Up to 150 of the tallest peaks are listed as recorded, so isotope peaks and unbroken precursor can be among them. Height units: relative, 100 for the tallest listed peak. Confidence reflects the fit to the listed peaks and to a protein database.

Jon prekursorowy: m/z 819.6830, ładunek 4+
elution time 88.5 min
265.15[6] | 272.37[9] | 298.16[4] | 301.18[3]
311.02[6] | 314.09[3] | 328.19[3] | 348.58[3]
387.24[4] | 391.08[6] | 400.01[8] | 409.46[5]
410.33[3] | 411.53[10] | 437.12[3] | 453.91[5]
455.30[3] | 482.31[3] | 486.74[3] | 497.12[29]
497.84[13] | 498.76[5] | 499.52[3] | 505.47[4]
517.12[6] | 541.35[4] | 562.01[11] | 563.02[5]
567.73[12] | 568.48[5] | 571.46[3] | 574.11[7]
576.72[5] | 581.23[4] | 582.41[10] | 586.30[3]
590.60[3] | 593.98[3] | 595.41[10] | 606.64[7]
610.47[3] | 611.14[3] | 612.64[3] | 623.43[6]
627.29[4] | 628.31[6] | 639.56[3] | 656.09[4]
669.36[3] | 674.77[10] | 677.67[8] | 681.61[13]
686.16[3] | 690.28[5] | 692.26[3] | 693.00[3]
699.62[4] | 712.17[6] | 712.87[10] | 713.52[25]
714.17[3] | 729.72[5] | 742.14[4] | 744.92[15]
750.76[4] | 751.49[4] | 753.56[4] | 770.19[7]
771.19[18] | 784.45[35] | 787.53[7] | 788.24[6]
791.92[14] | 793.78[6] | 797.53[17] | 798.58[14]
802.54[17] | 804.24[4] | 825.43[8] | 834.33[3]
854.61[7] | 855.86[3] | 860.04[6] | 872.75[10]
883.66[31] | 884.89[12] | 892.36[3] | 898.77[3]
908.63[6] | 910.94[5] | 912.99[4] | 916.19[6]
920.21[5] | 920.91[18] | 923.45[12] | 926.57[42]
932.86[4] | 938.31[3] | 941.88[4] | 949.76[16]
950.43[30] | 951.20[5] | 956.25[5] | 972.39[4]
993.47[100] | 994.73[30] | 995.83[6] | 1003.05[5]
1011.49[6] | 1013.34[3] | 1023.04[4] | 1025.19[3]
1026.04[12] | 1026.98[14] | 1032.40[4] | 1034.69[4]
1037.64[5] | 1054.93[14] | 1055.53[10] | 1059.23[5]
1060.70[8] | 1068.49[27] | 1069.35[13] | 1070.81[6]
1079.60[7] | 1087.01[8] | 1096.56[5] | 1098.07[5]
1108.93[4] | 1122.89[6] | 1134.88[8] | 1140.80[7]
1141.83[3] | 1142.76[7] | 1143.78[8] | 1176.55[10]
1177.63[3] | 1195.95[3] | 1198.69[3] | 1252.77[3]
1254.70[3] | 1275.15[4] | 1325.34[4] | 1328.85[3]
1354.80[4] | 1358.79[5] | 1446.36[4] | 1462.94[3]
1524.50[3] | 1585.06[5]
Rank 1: LSVEAQAQVTLN[+0.9840]GVSKPEAVLFPVSDWHPR
Certainty: 90%
Molecular formula: C148H231N39O45; Precursor mass error: +1.3 ppm; Matched intensity: 26%; Backbone bonds with an ion: 9 of 29; From protein: Integrin alpha-5 (ITGA5, P08648); Residues the ladder does not order: L1-S2, V3-Q6, A7-V9, T10-N12, G13-K16, P17-F22, P23-V24, S25-D26, W27-H28, P29-R30
Matched peaks:
y8: 993.47
b9: 926.57
y21 3+: 784.45
y24 3+: 883.66
y19 2+ or b21 2+: 1068.49
y6: 797.53
y28 3+: 1026.04
y4: 595.41
y19 3+ or y12 2+: 712.87
y18 3+: 674.77
y2: 272.37
y14 2+: 825.43
b6: 628.31

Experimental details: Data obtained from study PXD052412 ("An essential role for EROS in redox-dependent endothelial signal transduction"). The sample material stems from Homo sapiens. Conditions of this sample: strain: HUVEC; material: cells. Protease used: trypsin. Precursors were fragmented using CID; instrument: LTQ Orbitrap Elite. Low-resolution MS/MS; allow 0.5 m/z on fragment masses.